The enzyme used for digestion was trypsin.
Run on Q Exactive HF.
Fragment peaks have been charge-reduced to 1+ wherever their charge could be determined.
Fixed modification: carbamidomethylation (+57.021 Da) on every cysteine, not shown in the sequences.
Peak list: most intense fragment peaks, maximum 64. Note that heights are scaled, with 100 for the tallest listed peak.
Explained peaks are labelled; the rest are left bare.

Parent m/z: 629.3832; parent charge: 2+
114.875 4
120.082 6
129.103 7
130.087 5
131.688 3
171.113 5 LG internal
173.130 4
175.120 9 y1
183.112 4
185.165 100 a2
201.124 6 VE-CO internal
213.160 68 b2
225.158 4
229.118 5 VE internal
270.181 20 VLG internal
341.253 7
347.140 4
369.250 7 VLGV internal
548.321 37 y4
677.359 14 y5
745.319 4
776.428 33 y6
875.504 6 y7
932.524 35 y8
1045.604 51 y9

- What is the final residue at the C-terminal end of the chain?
  Arginine [R].

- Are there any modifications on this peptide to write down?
  No, nothing to report.

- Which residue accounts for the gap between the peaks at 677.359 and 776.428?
  The distance between the peaks is 99.069, which fits the residue mass of valine (V), 99.068.

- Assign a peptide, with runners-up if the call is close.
  IVLGVVEPYLR
Estimated confidence: very strong, 99%
Not ruled out: none close

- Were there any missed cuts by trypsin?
  No missed cleavages.